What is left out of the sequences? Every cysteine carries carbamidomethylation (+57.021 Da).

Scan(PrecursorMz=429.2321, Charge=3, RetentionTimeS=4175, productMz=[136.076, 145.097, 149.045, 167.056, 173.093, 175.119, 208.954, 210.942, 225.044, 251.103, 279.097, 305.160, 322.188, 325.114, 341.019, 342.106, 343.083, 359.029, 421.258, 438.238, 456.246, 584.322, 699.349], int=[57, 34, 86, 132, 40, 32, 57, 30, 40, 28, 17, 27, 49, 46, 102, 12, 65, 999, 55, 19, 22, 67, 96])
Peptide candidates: {"TATSIIDYVFR": 0.99}
Molecular formula: C59H92N14O18 | Theoretical neutral mass: 1284.6714 Da | Precursor error: +2.4 ppm | Matched intensity: 23% | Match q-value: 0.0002 | From protein: Vitamin B12-dependent ribonucleotide reductase (BruAb1_1048, Q57D87) | Position in protein: 1061-1071 | Measured neutral mass: 1284.674 Da | Residues the ladder does not order: T1-A2, T3-I6
Fragment assignments:
m/z 175.119: y1
m/z 322.188: y2
m/z 421.258: y3
m/z 584.322: y4
m/z 699.349: y5
m/z 173.093: b2
m/z 305.160: y2-NH3
m/z 456.246: b5-H2O
m/z 145.097: a2
m/z 136.076: immonium Y

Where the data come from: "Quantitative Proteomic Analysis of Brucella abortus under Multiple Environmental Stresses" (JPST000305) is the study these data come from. The analysed material came from Brucella abortus. Sample details: strain: 104-M; material: cells. Enzyme: trypsin. What were the spectra measured on? Q Exactive.